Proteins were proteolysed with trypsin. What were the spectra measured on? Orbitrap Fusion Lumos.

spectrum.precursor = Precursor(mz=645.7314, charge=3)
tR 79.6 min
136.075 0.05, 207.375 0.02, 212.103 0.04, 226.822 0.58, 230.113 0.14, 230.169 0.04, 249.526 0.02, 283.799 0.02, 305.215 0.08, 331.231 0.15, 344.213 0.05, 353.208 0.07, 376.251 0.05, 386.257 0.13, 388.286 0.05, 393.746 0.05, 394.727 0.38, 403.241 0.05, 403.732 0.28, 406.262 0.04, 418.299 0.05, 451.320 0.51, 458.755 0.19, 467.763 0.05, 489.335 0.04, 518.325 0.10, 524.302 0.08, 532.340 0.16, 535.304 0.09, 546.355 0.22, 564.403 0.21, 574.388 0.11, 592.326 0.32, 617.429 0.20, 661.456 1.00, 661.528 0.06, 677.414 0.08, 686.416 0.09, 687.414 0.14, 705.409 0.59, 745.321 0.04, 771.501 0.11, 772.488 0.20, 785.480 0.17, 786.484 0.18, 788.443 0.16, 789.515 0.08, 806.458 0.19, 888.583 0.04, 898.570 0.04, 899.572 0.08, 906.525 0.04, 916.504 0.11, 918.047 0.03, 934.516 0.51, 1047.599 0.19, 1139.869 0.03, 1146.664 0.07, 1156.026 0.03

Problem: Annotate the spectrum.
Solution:
| m/z | ion |
|---|---|
| 212.103 | TQ-H2O internal |
| 230.113 | TQ internal |
| 305.215 | intact tag |
| 331.231 | y3++ |
| 406.262 | b1 |
| 451.320 | y1 |
| 535.304 | b2 |
| 564.403 | y2 |
| 592.326 | b3 |
| 661.456 | y3 |
| 677.414 | a4 |
| 705.409 | b4 |
| 771.501 | y4-H2O |
| 772.488 | y4-NH3 |
| 788.443 | b5-H2O |
| 789.515 | y4 |
| 806.458 | b5 |
| 888.583 | y5 |
| 906.525 | a6 |
| 916.504 | b6-H2O |
| 934.516 | b6 |
| 1047.599 | b7 |
| 1146.664 | b8 |

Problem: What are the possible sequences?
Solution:
1. (tmtpro)-TEGLTQLVQPLK(tmtpro) 99%